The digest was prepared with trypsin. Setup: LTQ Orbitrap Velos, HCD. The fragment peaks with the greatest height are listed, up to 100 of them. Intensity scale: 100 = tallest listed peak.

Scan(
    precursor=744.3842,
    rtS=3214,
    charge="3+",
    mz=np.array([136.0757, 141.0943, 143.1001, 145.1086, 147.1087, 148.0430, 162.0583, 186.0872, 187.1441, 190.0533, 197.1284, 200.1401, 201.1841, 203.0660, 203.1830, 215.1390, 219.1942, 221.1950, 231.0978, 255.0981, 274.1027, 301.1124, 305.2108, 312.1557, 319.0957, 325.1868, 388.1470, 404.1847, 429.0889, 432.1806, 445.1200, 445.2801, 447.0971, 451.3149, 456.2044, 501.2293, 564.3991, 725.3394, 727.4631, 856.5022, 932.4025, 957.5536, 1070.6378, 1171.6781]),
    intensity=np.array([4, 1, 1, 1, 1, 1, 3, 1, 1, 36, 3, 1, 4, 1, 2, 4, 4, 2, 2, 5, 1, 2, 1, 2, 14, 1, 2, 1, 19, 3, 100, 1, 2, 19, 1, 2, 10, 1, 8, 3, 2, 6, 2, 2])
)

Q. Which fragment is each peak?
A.
- b1+, 190.05
- y1+, 451.31
- b2+, 319.10
- y2+, 564.40
- y3+, 727.46
- y5+, 957.55
- b2-CH4SO+, 255.10
- Imm-Y, 136.08
- y4+, 856.50
- b3+, 432.18
- a1+, 162.06
- SDAN internal, 388.15
- b8+, 932.40
- y6+, 1070.64
- DAN internal, 301.11
- y7+, 1171.68
- SDA internal, 274.10
- a3+, 404.18
- tag ion, 305.21

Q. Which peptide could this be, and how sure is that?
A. (ac)-M(ox)ELSDANLQTLTEYLK(itraq8) (confident, 99%)

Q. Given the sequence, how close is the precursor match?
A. Computed m/z 744.3855, giving -1.7 ppm error.